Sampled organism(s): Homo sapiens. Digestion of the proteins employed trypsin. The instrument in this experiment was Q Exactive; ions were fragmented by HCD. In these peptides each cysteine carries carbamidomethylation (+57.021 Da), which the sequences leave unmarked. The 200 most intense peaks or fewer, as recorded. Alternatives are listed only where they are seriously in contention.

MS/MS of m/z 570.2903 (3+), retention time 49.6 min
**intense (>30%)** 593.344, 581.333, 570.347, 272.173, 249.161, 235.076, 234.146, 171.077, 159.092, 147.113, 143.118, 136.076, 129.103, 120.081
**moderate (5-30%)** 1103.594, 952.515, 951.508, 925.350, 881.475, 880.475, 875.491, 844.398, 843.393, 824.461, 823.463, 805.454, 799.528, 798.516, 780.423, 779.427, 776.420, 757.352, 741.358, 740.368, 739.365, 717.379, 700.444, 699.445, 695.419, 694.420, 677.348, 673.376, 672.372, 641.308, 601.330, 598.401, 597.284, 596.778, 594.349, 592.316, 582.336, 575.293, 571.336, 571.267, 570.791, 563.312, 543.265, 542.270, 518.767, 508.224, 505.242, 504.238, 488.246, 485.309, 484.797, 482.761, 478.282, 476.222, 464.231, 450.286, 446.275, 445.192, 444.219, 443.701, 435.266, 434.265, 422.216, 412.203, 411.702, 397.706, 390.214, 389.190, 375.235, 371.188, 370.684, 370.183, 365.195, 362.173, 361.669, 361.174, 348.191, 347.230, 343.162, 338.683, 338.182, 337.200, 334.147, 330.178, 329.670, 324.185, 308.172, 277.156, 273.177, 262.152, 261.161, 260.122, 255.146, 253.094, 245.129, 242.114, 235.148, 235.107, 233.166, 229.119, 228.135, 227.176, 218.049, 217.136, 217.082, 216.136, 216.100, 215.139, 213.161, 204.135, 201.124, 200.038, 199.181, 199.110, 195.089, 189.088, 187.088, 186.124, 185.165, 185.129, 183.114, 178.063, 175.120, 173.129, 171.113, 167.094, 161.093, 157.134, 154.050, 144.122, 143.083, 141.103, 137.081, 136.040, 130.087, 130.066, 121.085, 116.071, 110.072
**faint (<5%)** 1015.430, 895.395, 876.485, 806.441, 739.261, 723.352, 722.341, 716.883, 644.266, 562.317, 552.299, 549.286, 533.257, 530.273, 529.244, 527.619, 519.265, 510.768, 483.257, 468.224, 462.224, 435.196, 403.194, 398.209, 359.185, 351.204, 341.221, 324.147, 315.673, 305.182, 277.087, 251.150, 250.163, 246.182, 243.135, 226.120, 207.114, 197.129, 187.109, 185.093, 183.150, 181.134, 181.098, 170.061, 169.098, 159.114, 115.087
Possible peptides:
* GLGHINM(ox)M(ox)ELFSISK, 0.90
Modified residues: oxidation on M7 and oxidation on M8
Formula: C74H121N19O23S2
Intensity explained: 31%
Cleavages seen: 12 of 14
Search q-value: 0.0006
From protein: Phosphoenolpyruvate carboxykinase, cytosolic [GTP] (PCK1, P35558)
Residues: 568-582
Measured neutral mass: 1707.849 Da
Order not fixed by the main ion series: G1-L2, N6-M7
Explained peaks:
- y1, 147.113
- y2, 234.146
- y3, 347.230
- y4, 434.265
- y5, 581.333
- y6, 694.420
- y7, 823.463
- y12^2+, 741.358
- b2, 171.113
- b3, 228.135
- b4, 365.195
- b5, 478.282
- b7, 739.365
- b7^2+, 370.183
- b8^2+, 443.701
- b9, 1015.430
- b9^2+, 508.224
- y1-18, 129.103
- y1-17, 130.087
- y2-18, 216.136
- y7-18, 805.454
- y7-17, 806.441
- b6-17, 575.293
- b7-18^2+, 361.174
- b7-17^2+, 361.669
- a2, 143.118
- a4, 337.200
- a5, 450.286
- int(LGH), 308.172
- int(LFS), 348.191
- int(GHIN), 422.216
- immonium H, 110.072
- immonium F, 120.081
- immonium F isotope, 121.085
- a2 isotope, 144.122
- y2 isotope, 235.148
- b7-17^2+ isotope, 362.173
- b7^2+ isotope, 370.684
- y4 isotope, 435.266
- y5 isotope, 582.336
- y6 isotope, 695.419
- y7 isotope, 824.461